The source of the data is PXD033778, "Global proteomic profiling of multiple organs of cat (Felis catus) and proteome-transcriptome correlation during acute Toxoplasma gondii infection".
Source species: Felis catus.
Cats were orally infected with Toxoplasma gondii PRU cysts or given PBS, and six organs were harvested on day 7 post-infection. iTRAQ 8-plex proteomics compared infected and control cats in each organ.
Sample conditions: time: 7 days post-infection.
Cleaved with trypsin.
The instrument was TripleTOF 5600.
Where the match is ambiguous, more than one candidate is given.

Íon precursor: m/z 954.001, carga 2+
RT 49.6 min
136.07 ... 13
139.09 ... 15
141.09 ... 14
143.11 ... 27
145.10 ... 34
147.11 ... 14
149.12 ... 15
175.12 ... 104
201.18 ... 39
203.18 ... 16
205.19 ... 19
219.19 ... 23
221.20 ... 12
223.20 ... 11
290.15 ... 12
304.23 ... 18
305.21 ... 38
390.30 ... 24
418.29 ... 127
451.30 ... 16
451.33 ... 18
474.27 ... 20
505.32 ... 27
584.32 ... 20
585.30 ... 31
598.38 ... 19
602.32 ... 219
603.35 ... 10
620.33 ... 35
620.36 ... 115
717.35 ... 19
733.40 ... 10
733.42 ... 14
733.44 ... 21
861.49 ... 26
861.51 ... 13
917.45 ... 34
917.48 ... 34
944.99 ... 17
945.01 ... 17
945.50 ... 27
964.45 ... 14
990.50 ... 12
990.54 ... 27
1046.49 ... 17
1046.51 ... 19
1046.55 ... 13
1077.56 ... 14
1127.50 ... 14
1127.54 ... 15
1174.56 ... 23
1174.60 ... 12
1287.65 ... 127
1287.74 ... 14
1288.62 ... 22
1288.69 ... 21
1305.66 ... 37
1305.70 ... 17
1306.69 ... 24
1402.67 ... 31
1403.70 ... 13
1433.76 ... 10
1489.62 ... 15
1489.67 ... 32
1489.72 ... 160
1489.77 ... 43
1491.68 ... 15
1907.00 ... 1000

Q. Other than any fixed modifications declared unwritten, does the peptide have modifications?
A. Yes, the peptide carries an iTRAQ 8-plex tag on the N-terminus.

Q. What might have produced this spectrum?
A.
1) (itraq8)-LSDLQESLDQALDR: 99%

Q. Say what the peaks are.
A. 175.12 is y1; 290.15 is y2; 390.30 is a1; 418.29 is b1; 474.27 is y4; 505.32 is b2; 584.32 is y5-H2O; 585.30 is y5-NH3; 602.32 is y5; 620.36 is b3; 717.35 is y6; 733.44 is b4; 861.49 is b5; 917.48 is y8; 945.01 is parent-H2O²⁺; 945.50 is parent-NH3²⁺; 990.54 is b6; 1046.51 is y9; 1077.56 is b7; 1174.56 is y10; 1287.65 is y11; 1305.70 is b9; 1402.67 is y12; 1433.76 is b10; 1489.72 is y13; 1907.00 is parent

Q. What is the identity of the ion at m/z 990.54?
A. It is b6 at m/z 990.54: the first 6 residues (LSDLQE), charge 1+.

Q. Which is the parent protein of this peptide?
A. Laminin subunit alpha 4 (LAMA4, A0ABI7VX17), residues 567 to 580.

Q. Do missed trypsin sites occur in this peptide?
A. No site was missed.

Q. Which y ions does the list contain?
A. y1, y2, y4, y5, y6, y8, y9, y10, y11, y12 and y13.